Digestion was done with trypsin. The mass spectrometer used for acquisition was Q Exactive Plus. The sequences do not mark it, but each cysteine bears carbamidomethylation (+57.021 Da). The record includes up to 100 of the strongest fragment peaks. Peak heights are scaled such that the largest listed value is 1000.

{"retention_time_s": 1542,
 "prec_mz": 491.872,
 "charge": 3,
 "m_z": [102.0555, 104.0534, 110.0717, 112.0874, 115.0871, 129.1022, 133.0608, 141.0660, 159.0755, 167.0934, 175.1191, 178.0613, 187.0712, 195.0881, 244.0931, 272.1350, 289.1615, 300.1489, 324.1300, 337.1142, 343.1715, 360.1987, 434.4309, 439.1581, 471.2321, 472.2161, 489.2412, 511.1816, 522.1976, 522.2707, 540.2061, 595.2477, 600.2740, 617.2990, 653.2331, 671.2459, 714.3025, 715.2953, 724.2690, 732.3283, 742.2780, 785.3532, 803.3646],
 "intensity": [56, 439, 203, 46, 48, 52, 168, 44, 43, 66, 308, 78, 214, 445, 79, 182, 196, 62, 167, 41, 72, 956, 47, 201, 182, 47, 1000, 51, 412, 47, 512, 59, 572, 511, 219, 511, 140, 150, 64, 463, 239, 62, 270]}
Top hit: GHEDTMADQEANR (very high, 99%)
Formula: C56H88N20O25S
Theoretical neutral mass: 1472.5950 Da
Intensity explained: 92%
Cleavages seen: 11 of 12
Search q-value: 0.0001
Neutral mass: 1472.594 Da
Identified fragments:
- y1, 175.1191
- y2, 289.1615
- y3, 360.1987
- y4, 489.2412
- y5, 617.2990
- y6, 732.3283
- y7, 803.3646
- b2, 195.0881
- b3, 324.1300
- b4, 439.1581
- b5, 540.2061
- b6, 671.2459
- b7, 742.2780
- y2-NH3, 272.1350
- y3-NH3, 343.1715
- y4-H2O, 471.2321
- y4-NH3, 472.2161
- y5-NH3, 600.2740
- y5-H2O(2+), 300.1489
- y6-NH3, 715.2953
- y7-H2O, 785.3532
- b5-H2O, 522.1976
- b6-H2O, 653.2331
- b7-H2O, 724.2690
- a2, 167.0934
- int AD-CO, 159.0755
- int AD, 187.0712
- int DQ, 244.0931
- Imm-E, 102.0555
- Imm-M, 104.0534
- Imm-H, 110.0717
- Imm-R-NH3, 112.0874